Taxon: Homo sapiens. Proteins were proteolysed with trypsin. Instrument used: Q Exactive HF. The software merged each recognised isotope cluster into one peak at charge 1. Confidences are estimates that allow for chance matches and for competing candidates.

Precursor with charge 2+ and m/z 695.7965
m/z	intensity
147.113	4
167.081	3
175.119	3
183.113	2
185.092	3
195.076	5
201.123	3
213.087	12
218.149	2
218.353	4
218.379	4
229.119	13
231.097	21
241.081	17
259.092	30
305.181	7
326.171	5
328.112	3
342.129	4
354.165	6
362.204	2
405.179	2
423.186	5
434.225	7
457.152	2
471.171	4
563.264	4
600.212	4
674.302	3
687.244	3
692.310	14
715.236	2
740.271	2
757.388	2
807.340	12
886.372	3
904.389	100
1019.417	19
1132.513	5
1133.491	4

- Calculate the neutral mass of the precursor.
  First m/z − 1.00728, then × 2: 1389.578 Da.

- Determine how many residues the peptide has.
  A total of 12 residues.

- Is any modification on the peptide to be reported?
  No reportable modification.

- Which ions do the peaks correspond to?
  y(1) +K = 147.113, y(2) +A = 218.149, y(3) +S = 305.181, y(4) +E = 434.225, y(5) +E = 563.264, y(6) +E = 692.310, y(7) +D = 807.340, y(8) +P = 904.389, y(9) +D = 1019.417, b(2) +EE = 259.092, y(2)-NH3 = 201.123, y(6)-H2O = 674.302, y(8)-H2O = 886.372, b(2)-H2O = 241.081, b(3)-H2O = 354.165, a(2) = 231.097, int DP-CO = 185.092, int DP = 213.087, int ID = 229.119, int IDP = 326.171, int DPD = 328.112, int PDE = 342.129, int DPDE = 457.152, int PDEE = 471.171, int PDEEE = 600.212, int PDEEES = 687.244

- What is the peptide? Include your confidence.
  EEIDPDEEESAK 99%

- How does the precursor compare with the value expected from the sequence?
  The calculated m/z is 695.7965, so the error is +0.1 ppm.

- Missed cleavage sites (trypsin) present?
  None were missed.

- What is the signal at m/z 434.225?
  m/z 434.225 is assigned as y(4), that is, the last 4 residues (ESAK), charge 1+.